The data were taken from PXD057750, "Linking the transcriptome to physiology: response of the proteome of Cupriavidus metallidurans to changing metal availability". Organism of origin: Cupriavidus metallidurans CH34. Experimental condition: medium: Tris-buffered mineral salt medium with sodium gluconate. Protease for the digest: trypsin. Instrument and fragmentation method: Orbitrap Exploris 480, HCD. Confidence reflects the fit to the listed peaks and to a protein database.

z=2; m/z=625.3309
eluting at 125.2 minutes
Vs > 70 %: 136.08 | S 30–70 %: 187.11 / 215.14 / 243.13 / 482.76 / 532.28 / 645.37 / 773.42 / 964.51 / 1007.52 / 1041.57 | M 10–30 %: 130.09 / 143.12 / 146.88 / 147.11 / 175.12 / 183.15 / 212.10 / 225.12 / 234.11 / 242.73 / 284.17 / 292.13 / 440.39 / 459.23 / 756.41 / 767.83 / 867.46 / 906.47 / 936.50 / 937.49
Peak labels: 175.12 y1 +R, 532.28 y4 +QQT, 645.37 y5 +L, 773.42 y6 +Q, 936.50 y7 +Y, 1007.52 y8 +A, 243.13 b2 +EL, 756.41 y6-17, 225.12 b2-18, 215.14 a2, 292.13 int(YQ), 136.08 imm. Y
Candidate sequences:
#1 ELAYQLQQTR	very strong
PTMs: none
Molecular formula: C54H88N16O18
Mass error: +0.8 ppm
Matched intensity: 50%
Backbone bonds with an ion: 6 of 9
From protein: Glutamate carboxypeptidase, metallopeptidase (Rmet_4870, Q1LDP4)
Position in protein: 244-253
Cleavage: one end was not made by the enzyme
Order not fixed by the main ion series: E1-L2, Q7-T9